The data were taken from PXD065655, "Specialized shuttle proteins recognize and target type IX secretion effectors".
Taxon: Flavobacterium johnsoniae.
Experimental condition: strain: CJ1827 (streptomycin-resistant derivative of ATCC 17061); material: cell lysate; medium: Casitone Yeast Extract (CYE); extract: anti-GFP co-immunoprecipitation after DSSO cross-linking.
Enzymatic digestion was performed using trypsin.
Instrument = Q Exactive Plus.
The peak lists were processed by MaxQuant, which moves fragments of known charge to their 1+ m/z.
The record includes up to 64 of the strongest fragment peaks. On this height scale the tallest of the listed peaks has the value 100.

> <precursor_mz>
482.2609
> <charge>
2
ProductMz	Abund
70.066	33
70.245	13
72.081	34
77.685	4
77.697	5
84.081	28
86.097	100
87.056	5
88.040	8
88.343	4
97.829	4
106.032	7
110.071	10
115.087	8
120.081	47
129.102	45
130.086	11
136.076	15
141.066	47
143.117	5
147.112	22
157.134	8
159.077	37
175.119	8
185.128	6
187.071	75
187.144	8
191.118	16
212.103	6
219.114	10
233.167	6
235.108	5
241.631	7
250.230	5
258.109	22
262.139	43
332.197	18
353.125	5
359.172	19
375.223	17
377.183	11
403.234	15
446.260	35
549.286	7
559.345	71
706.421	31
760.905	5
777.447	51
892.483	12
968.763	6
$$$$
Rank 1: ADAFLAIDK - high, 99%
Theoretical neutral mass: 962.5073 Da
Precursor error: -0.1 ppm
Backbone bonds with an ion: 8 of 8
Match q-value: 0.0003
Protein: Uncharacterized protein (SAMN05444388_101456, A0A1M5GKI6)
Location: 406-414
Order not fixed by the main ion series: none
Explained peaks:
immonium K-NH3: 84.081
immonium L/I: 86.097
immonium D: 88.040
immonium F: 120.081
y1-H2O: 129.102
y1-NH3: 130.086
y1: 147.112
int(LA-CO): 157.134
a2: 159.077
int(LA): 185.128
b2: 187.071
int(AF-CO): 191.118
int(AF): 219.114
b3: 258.109
y2: 262.139
int(AFL): 332.197
y3: 375.223
int(AFLA): 403.234
y4: 446.260
y5: 559.345
y6: 706.421
y7: 777.447
y8: 892.483